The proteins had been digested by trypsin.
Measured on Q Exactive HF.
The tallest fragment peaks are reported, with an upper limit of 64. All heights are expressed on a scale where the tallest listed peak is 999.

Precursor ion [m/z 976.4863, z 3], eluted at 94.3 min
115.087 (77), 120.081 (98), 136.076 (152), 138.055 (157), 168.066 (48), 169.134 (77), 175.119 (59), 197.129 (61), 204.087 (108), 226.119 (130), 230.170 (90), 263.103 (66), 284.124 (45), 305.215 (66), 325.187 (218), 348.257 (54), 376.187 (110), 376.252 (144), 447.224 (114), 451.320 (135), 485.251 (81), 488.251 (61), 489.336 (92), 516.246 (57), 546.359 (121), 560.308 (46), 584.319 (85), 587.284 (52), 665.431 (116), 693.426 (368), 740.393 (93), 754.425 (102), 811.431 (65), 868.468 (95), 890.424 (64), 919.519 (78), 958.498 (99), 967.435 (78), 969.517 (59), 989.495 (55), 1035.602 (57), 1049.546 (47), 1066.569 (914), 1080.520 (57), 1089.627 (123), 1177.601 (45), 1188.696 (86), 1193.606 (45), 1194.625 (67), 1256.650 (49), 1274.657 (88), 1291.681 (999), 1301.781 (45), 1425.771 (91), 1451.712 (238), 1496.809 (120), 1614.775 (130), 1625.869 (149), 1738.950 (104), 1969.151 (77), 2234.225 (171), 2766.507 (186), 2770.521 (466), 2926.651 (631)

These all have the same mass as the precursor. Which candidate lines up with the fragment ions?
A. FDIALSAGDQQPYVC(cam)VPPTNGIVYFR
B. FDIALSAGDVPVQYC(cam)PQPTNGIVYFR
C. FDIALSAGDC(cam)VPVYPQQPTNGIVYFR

Answer: B (FDIALSAGDVPVQYC(cam)PQPTNGIVYFR). Totals of matched b and y ions: 12 for A, 17 for B and 13 for C.

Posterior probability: 99%
Interpreted peaks:
- 1291.681: y11
- 1066.569: y9
- 1451.712: y12
- 325.187: internal PVQ
- 136.076: immonium Y
- 226.119: internal PQ
- 1614.775: y13
- 447.224: b4
- 376.187: b3
- 754.425: y6
- 120.081: immonium F
- 868.468: y7
- 1274.657: y11-NH3
- 584.319: y4
- 485.251: y3
- 169.134: internal VP-CO
- 1194.625: y10
- 263.103: b2
- 890.424: b9
- 488.251: internal PVQY
- 197.129: internal VP
- 175.119: y1
- 969.517: y8
- 989.495: b10
- 1049.546: y9-NH3
- 560.308: b5
- 1177.601: y10-NH3